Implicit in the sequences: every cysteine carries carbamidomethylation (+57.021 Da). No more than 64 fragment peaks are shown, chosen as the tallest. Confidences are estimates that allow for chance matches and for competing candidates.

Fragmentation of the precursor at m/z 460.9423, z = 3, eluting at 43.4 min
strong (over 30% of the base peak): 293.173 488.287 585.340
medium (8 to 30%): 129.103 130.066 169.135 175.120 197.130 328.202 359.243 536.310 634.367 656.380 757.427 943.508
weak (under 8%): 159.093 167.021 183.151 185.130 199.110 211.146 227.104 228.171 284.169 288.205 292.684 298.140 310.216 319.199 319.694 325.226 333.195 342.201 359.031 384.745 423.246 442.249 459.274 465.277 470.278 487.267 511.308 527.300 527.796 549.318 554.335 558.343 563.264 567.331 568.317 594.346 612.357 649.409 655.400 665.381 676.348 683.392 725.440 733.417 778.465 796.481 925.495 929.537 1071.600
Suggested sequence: LPVKWTAPEALR, probability 0.80 / LPVKWTAPEAIR, probability 0.15
The sequence fits with Ile and with Leu.
Neutral mass: 1379.805 Da
Identified fragments under the best match: 175.120 = y1, 288.205 = y2, 359.243 = y3, 488.287 = y4, 585.340 = y5, 293.173 = y5++, 656.380 = y6, 757.427 = y7, 943.508 = y8, 1071.600 = y9, 536.310 = y9++, 634.367 = y11++, 423.246 = y11+++, 211.146 = b2, 310.216 = b3, 725.440 = b6, 796.481 = b7, 470.278 = y4-H2O, 567.331 = y5-H2O, 568.317 = y5-NH3, 284.169 = y5-H2O++, 925.495 = y8-H2O, 527.300 = y9-H2O++, 527.796 = y9-NH3++, 778.465 = b7-H2O, 183.151 = a2, 169.135 = int(PV-CO), 185.130 = int(AL), 197.130 = int(PV), 199.110 = int(PE-CO), 227.104 = int(PE), 228.171 = int(VK), 298.140 = int(APE), 325.226 = int(PVK), 487.267 = int(KWTA), 511.308 = int(PVKW), 612.357 = int(PVKWT), 683.392 = int(PVKWTA), 159.093 = W immonium

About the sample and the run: This sample is of Homo sapiens origin. Protein cleavage by trypsin. Fragmented using HCD.